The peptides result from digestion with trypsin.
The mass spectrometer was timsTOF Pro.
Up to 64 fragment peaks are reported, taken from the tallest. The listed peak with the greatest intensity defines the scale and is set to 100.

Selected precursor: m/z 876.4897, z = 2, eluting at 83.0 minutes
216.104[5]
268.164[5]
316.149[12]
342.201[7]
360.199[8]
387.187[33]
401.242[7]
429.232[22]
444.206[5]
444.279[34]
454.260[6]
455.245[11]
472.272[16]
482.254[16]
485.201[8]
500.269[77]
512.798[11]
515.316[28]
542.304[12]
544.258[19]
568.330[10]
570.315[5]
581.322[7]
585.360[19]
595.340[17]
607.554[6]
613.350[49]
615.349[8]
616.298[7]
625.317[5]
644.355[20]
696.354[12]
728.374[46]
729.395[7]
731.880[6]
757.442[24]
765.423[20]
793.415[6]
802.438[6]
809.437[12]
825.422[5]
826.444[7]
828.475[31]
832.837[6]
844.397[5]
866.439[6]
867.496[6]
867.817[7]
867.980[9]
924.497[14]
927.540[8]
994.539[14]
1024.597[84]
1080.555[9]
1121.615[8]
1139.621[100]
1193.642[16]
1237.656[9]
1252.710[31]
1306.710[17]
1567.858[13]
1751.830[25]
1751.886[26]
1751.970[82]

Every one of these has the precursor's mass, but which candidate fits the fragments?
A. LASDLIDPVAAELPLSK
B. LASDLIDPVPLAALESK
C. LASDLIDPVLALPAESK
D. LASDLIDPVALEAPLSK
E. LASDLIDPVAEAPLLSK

Choice D, LASDLIDPVALEAPLSK.

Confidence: 99%
Fragment matches: 444.279 -> y(4), 515.316 -> y(5) +A, 644.355 -> y(6) +E, 757.442 -> y(7) +L, 828.475 -> y(8) +A, 927.540 -> y(9) +V, 1024.597 -> y(10) +P, 512.798 -> y(10)++, 1139.621 -> y(11) +D, 570.315 -> y(11)++, 1252.710 -> y(12) +I, 1567.858 -> y(15) +SDL, 387.187 -> b(4), 500.269 -> b(5) +L, 613.350 -> b(6) +I, 728.374 -> b(7) +D, 825.422 -> b(8) +P, 924.497 -> b(9) +V, 1237.656 -> b(12) +ALE, 1121.615 -> y(11)-H2O, 482.254 -> b(5)-H2O, 595.340 -> b(6)-H2O, 472.272 -> a(5), 585.360 -> a(6), 867.496 -> p-H2O++, 867.980 -> p-NH3++, 1751.970 -> p, 268.164 -> internal PVA, 316.149 -> internal SDL, 342.201 -> internal DLI, 429.232 -> internal SDLI, 581.322 -> internal PVALEA